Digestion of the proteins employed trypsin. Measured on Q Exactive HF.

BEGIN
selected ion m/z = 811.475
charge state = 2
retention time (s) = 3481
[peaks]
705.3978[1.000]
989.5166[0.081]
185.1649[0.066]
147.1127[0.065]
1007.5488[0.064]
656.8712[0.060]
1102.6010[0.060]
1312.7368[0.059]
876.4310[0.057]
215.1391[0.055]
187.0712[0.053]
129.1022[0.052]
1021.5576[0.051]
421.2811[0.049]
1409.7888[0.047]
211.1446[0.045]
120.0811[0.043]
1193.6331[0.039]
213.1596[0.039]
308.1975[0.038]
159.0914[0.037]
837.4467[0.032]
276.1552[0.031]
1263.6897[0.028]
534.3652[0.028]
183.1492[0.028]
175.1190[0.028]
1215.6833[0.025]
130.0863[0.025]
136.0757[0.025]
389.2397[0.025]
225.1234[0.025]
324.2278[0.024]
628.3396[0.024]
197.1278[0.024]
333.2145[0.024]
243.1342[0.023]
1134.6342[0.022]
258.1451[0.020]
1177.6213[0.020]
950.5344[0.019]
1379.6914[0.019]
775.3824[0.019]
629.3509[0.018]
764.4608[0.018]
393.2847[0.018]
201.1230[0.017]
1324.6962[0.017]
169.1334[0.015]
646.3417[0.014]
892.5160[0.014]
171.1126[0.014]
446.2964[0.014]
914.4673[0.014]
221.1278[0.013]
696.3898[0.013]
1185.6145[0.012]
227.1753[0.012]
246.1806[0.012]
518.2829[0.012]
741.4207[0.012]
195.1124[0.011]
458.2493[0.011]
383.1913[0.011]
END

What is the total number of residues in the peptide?
Residues: 14.

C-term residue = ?
Lysine [K].

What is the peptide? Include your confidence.
IVPPLIITEQELEK - 0.99

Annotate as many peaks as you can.
m/z 129.1022: y1-18
m/z 130.0863: y1-17
m/z 147.1127: y1
m/z 169.1334: int. VP-28
m/z 183.1492: int. PL-28
m/z 185.1649: a2
m/z 195.1124: int. PP
m/z 197.1278: int. VP
m/z 211.1446: int. PL
m/z 213.1596: b2
m/z 215.1391: int. IT
m/z 225.1234: int. EL-18
m/z 227.1753: int. LI
m/z 243.1342: int. EL
m/z 258.1451: y2-18
m/z 276.1552: y2
m/z 308.1975: int. PPL
m/z 324.2278: int. PLI
m/z 389.2397: y3
m/z 421.2811: int. PPLI
m/z 518.2829: y4
m/z 534.3652: int. PPLII
m/z 646.3417: y5
m/z 656.8712: y11(2+)
m/z 696.3898: y12-18(2+)
m/z 705.3978: y12(2+)
m/z 775.3824: y6
m/z 876.4310: y7
m/z 989.5166: y8
m/z 1102.6010: y9
m/z 1215.6833: y10
m/z 1312.7368: y11
m/z 1409.7888: y12

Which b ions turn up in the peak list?
b2.